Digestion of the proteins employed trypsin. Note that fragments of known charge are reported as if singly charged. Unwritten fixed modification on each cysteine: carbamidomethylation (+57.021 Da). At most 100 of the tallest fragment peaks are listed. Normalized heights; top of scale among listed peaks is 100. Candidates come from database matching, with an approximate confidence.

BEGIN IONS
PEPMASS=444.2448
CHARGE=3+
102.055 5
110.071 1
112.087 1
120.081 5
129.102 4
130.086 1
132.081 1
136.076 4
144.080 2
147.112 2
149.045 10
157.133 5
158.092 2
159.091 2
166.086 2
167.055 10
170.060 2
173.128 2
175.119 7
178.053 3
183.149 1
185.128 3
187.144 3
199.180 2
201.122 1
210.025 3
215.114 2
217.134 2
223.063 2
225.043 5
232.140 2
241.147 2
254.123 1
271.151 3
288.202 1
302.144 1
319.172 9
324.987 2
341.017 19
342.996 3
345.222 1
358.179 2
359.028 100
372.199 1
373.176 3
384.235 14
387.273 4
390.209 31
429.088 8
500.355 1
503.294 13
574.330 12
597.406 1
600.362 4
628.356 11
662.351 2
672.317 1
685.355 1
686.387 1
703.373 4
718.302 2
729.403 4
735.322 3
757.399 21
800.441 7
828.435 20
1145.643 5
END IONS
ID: NRLPFEAIASGR (toss-up) / NRLPFEALASGR (toss-up)
Mass alone cannot separate the I and L versions.
Peak identities (best match): 102.055 -> Imm-E; 112.087 -> Imm-R-NH3; 120.081 -> Imm-F; 157.133 -> int AI-CO; 158.092 -> y1-NH3; 175.119 -> y1; 185.128 -> int AI; 215.114 -> y2-NH3; 232.140 -> y2; 241.147 -> b4 2+; 254.123 -> b2-NH3; 271.151 -> b2; 302.144 -> y3-NH3; 319.172 -> y3; 372.199 -> y4-H2O; 384.235 -> b3; 390.209 -> y4; 503.294 -> y5; 574.330 -> y6; 600.362 -> a5; 628.356 -> b5; 703.373 -> y7; 729.403 -> a6; 757.399 -> b6; 800.441 -> a7; 828.435 -> b7